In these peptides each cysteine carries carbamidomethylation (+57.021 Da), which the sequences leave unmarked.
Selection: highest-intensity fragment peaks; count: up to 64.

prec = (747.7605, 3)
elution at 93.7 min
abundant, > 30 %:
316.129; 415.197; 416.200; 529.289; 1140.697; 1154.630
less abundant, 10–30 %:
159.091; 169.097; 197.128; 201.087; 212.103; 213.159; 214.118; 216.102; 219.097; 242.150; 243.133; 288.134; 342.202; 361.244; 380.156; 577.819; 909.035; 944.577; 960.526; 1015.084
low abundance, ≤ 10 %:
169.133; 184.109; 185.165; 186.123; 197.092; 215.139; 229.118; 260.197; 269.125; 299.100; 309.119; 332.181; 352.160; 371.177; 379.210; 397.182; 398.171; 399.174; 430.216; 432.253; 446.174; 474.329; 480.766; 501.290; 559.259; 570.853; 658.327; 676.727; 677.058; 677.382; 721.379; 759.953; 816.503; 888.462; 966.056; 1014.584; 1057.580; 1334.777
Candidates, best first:
- VNPNGGAIALGHPVGATGAIITLK | 90%
Modifications: none; Error: -2.0 ppm; Explained intensity: 20%; Bond coverage: 10 of 23; Taxon: Ruegeria pomeroyi
Fragment matches: 260.197 [y2] | 361.244 [y3] | 474.329 [y4] | 944.577 [y10] | 1140.697 [y12] | 570.853 [y12^2+] | 1334.777 [y14] | 759.953 [y16^2+] | 909.035 [y20^2+] | 966.056 [y21^2+] | 1014.584 [y22^2+] | 676.727 [y22^3+] | 214.118 [b2] | 197.092 [b2-NH3] | 186.123 [a2] | 677.058 [y22^3+ iso1] | 1015.084 [y22^2+ iso1]

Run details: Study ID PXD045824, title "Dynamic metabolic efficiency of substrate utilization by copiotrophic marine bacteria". Species in the dataset: Alteromonas macleodii and Ruegeria pomeroyi DSS-3. Proteins were proteolysed with trypsin. The instrument used was Orbitrap Fusion.